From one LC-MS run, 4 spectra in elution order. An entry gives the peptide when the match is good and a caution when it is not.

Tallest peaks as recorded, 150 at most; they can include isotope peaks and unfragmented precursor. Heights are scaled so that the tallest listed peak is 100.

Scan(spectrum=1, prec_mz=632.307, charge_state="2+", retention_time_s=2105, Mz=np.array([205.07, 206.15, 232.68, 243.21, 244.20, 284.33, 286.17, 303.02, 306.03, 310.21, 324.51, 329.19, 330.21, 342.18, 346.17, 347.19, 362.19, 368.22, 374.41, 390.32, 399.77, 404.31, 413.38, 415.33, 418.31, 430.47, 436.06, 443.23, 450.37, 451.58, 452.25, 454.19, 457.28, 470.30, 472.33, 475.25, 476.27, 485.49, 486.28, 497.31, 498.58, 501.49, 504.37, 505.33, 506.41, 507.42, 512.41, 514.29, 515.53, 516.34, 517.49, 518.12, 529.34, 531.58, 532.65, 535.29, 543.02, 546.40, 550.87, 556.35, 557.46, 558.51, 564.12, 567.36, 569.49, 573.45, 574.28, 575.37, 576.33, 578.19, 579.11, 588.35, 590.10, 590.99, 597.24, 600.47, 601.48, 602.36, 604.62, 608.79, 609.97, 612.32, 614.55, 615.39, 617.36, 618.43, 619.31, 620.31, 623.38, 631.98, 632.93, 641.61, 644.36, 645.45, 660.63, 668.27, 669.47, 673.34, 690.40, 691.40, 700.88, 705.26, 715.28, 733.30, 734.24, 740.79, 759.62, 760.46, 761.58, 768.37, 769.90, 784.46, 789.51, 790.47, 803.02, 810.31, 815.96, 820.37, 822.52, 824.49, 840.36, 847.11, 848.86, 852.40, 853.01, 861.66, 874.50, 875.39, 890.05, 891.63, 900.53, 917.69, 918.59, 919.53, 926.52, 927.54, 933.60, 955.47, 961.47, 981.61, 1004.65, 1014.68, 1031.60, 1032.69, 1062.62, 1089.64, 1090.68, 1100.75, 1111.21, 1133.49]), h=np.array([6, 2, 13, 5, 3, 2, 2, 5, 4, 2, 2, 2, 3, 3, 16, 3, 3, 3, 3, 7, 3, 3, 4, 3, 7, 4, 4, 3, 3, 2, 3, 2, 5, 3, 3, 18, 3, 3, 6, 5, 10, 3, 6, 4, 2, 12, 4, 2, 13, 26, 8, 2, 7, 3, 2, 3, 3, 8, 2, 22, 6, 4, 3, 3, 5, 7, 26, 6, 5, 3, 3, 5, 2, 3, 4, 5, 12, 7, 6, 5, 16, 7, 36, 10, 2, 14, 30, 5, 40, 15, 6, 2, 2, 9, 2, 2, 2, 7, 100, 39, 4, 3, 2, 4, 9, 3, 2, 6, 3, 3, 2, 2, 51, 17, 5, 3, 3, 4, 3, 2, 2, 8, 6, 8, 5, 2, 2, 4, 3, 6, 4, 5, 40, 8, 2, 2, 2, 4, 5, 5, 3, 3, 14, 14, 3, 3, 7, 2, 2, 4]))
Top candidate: no confident match

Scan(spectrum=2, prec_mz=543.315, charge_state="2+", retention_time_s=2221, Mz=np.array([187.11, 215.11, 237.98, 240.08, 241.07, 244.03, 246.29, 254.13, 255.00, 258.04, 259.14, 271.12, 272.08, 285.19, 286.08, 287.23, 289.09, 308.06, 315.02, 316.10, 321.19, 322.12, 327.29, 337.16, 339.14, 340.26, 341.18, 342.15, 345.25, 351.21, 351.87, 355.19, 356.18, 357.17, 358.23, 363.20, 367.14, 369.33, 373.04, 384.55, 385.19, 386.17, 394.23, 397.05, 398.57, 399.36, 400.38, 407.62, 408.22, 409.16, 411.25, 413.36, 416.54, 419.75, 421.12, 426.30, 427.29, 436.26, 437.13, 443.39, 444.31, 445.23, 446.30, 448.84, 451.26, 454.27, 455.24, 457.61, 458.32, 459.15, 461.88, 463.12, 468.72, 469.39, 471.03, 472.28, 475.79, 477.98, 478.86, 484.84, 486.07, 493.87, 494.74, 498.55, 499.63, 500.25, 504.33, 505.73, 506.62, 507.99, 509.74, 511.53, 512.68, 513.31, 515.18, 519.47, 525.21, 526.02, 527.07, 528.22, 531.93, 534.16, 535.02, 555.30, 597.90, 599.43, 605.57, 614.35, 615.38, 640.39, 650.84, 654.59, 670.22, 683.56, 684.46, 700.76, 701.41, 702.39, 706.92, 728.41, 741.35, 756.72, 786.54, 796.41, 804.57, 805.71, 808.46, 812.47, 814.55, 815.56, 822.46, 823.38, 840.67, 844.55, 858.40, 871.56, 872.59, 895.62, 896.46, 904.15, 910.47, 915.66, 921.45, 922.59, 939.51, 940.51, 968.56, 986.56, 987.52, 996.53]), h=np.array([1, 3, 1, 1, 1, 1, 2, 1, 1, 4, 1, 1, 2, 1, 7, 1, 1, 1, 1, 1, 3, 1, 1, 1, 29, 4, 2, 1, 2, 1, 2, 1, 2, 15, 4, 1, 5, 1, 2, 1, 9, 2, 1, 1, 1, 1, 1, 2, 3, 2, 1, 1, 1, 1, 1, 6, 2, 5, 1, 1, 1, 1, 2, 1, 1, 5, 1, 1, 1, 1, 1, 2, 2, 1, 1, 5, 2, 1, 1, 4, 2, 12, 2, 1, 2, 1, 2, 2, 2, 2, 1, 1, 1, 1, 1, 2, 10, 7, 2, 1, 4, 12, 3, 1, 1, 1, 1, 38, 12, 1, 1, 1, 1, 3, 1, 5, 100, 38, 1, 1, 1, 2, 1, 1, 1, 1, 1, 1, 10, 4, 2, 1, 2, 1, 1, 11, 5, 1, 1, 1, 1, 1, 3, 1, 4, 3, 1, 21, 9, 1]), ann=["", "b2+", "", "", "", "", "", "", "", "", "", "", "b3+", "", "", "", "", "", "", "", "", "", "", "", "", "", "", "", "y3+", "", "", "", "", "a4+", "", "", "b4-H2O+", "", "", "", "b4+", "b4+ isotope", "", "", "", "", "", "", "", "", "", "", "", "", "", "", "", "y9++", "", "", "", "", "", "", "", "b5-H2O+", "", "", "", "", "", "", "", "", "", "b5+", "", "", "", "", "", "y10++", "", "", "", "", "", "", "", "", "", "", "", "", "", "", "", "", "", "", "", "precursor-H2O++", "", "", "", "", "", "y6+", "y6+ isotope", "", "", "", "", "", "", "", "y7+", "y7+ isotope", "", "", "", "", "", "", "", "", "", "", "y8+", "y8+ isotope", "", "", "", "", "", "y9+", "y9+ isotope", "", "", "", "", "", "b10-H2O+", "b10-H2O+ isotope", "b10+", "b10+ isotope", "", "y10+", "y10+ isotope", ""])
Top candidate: VN(+0.98)GISPATVVK
Chance of being right: 99%

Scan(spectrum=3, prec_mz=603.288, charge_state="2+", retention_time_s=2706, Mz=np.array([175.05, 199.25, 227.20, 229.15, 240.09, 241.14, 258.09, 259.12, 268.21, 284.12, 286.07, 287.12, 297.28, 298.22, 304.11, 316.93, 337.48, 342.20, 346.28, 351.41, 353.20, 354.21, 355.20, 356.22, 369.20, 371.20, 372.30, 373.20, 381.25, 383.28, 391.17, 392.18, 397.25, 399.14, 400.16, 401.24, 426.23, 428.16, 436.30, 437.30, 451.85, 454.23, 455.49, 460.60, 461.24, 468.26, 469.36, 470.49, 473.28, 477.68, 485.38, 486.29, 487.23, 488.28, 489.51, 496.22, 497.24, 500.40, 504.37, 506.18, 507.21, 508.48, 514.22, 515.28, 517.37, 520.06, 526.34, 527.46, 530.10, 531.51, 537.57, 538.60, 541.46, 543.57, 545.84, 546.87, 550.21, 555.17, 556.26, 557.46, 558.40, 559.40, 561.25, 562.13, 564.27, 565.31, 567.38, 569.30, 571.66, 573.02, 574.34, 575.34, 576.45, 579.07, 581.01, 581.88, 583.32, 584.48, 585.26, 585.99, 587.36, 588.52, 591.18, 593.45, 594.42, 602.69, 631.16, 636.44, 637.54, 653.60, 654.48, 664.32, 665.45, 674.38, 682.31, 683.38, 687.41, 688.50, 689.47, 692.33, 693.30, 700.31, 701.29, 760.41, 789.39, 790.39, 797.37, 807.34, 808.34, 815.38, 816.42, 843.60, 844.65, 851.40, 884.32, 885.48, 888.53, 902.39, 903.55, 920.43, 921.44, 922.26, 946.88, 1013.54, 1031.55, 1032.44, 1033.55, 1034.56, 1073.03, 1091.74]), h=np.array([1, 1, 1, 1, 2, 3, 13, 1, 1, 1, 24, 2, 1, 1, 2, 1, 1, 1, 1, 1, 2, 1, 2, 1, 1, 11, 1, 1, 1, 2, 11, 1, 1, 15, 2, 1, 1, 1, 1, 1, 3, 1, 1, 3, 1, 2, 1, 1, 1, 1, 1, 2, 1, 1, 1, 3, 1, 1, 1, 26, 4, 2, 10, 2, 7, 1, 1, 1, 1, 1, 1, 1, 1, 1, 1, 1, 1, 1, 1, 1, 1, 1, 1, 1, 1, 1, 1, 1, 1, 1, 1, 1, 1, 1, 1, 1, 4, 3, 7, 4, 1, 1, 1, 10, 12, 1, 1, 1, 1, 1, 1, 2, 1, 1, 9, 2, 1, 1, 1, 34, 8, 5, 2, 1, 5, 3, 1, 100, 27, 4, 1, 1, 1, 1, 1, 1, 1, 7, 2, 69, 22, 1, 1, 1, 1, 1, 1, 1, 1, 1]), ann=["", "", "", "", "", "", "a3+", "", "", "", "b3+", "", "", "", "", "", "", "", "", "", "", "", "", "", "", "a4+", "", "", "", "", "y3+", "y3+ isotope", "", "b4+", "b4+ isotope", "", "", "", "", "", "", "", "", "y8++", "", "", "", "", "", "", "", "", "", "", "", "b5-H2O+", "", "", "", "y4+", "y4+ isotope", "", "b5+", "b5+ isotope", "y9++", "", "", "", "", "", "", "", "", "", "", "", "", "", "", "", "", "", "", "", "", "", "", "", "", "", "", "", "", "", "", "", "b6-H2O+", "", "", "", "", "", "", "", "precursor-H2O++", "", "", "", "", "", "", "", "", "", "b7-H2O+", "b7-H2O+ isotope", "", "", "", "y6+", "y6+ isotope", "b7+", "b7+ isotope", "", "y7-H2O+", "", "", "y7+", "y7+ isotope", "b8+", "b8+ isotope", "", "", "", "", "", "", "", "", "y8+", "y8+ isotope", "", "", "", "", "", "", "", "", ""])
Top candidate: N(+0.98)GIIDSVDSER
Chance of being right: 99%

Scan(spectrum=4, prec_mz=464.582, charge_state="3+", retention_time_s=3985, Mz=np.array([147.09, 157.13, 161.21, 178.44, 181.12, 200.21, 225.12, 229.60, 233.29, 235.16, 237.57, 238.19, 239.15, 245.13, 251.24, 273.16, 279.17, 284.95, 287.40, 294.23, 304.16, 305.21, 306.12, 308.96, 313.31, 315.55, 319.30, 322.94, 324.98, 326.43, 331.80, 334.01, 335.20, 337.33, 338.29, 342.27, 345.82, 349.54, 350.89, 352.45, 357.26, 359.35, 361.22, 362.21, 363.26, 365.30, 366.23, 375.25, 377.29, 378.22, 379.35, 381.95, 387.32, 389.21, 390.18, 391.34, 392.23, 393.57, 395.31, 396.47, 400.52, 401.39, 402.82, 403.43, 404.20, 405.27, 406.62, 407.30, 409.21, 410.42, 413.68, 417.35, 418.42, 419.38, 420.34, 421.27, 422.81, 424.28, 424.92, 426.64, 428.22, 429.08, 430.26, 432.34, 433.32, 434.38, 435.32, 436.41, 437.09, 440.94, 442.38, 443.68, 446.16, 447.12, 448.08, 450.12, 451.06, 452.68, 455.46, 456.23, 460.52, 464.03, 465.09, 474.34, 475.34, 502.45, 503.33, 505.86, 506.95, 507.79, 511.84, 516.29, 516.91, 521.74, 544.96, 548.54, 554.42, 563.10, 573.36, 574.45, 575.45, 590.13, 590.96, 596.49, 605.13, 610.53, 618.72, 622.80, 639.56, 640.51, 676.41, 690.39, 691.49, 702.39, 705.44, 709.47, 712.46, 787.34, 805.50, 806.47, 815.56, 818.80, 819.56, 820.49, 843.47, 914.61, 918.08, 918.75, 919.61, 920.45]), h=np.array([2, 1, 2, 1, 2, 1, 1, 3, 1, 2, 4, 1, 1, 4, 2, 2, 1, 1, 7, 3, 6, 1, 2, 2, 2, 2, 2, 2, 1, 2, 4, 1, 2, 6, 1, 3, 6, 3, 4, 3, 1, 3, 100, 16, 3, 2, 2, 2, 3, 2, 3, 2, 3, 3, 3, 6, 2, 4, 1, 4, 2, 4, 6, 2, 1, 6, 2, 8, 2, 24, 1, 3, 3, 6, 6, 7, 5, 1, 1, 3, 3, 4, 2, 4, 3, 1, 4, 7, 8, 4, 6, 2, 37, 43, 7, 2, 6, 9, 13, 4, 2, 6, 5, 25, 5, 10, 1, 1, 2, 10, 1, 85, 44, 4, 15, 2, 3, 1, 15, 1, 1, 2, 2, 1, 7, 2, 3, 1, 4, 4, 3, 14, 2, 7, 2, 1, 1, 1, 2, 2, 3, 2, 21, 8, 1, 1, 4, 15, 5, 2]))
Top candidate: not identified

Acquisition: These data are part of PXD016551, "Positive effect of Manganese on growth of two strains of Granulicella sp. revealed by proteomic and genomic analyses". Sample species: Granulicella sp. Digestion was done with trypsin. Instrument used: LTQ Orbitrap Velos. Fragmentation used: CID. Fragment tolerance: 0.5 m/z.